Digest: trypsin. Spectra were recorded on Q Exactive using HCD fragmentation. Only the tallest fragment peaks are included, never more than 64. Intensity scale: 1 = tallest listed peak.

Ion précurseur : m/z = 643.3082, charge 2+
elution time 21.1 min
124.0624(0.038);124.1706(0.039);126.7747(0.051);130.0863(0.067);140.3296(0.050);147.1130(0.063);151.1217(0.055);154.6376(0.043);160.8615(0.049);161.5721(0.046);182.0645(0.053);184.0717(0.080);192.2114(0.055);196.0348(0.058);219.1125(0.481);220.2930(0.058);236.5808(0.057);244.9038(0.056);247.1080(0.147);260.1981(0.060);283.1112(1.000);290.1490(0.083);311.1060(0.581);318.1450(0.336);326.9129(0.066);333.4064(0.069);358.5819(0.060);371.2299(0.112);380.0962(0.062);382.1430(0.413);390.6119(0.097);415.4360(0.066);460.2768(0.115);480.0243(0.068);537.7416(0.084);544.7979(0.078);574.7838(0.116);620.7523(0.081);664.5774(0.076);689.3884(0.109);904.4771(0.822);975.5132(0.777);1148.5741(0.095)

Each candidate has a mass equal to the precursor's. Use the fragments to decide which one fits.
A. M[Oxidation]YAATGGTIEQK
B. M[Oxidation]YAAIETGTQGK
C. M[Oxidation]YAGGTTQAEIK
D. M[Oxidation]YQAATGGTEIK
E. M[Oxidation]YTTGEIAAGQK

C, that is, M[Oxidation]YAGGTTQAEIK.

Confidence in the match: 99%
Ions assigned: 147.11 y1 | 260.20 y2 | 460.28 y4 | 689.39 y6 | 904.48 y9 | 975.51 y10 | 311.11 b2 | 382.14 b3 | 130.09 y1-NH3 | 371.23 y3-H2O | 247.11 b2-CH4SO | 318.15 b3-CH4SO | 283.11 a2